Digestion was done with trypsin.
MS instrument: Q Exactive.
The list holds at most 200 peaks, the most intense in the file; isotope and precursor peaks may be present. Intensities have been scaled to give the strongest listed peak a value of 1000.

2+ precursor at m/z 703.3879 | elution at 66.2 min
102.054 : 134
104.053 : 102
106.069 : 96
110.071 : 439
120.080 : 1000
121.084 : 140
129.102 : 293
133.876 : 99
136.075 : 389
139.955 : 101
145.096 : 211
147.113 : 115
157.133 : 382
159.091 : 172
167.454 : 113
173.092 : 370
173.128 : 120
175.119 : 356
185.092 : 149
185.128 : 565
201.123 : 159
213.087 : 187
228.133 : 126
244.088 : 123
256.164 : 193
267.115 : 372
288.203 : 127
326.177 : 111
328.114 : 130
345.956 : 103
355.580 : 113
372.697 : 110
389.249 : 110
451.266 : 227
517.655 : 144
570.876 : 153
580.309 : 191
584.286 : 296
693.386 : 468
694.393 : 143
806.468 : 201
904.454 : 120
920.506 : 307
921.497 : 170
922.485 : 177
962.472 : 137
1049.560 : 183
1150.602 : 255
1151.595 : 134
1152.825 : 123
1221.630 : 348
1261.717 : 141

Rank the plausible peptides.
LAATENLLEYLR
P(correct): 99%

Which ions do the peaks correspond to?
imm E	102.054
imm Y	136.075
a2+	157.133
y1+	175.119
b2+	185.128
b3+	256.164
y2+	288.203
y3+	451.266
y4+	580.309
y5+	693.386
y5+ iso1	694.393
y6+	806.468
y7+	920.506
y8+	1049.560
y9+	1150.602
y10+	1221.630

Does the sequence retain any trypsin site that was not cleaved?
No, none.